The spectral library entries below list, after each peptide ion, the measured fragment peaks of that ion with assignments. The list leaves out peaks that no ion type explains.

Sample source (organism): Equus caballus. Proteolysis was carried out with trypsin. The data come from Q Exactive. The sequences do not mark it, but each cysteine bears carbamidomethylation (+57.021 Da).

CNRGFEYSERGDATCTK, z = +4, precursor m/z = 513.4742
(101.11, 42) [immonium K], (102.06, 244) [immonium E], (120.08, 1000) [immonium F], (129.10, 553) [y1-H2O], (130.09, 339) [y1-NH3],
(133.04, 467) [a1], (136.08, 968) [immonium Y], (147.11, 366) [y1], (207.58, 45) [b3-NH3^2+], (216.09, 82) [b3^2+],
(217.08, 46) [internal-SE], (230.15, 85) [y2-H2O], (244.61, 57) [b4^2+], (248.16, 230) [y2], (408.19, 99) [y3],
(414.16, 72) [b3-NH3], (431.18, 62) [b3], (471.18, 162) [b4-NH3], (488.20, 141) [b4], (562.75, 252) [y10^2+],
(580.28, 73) [y5], (607.28, 203) [a5], (618.25, 70) [b5-NH3], (635.27, 189) [b5], (644.29, 208) [y11^2+],
(699.80, 57) [y12-H2O^2+], (700.31, 68) [y12-H2O^2+ M+1], (708.81, 54) [y12^2+], (736.32, 102) [a6], (764.31, 146) [b6]
Posterior probability: 0.99

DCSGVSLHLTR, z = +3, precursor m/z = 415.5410
(110.07, 1000) [immonium H], (112.09, 148) [immonium R-NH3], (133.04, 99) [immonium C(cam)], (158.09, 238) [y1-NH3], (175.12, 740) [y1],
(186.12, 58) [y3-H2O^2+], (226.12, 123) [internal-SGV-H2O], (244.13, 130) [internal-SGV], (263.66, 365) [y4^2+], (276.06, 57) [b2],
(276.17, 162) [y2], (320.20, 107) [y5^2+], (338.18, 123) [internal-SLH], (363.72, 202) [y6^2+], (389.25, 394) [y3],
(526.31, 469) [y4], (639.39, 147) [y5], (726.43, 366) [y6]
Posterior probability: 0.99